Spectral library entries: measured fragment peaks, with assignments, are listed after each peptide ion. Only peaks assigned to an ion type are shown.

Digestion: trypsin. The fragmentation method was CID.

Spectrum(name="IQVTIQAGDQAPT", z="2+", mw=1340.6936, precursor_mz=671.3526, mass=np.array([70.064, 72.080, 86.095, 199.110, 217.116, 288.150, 341.217, 372.151, 424.256, 588.252, 683.405, 754.444, 787.367, 1054.551, 1107.585, 1125.604]), intensity=np.array([232, 166, 703, 351, 1000, 289, 532, 137, 88, 254, 270, 224, 170, 437, 224, 138]), annotation=["immonium P", "immonium V", "immonium L/I", "y2-H2O+", "y2+", "y3+", "b3+", "internal QAGD", "b4-H2O+", "y6+", "b6+", "b7+", "y8+", "b10+", "b11-H2O+", "b11+"])
Estimated confidence: 99%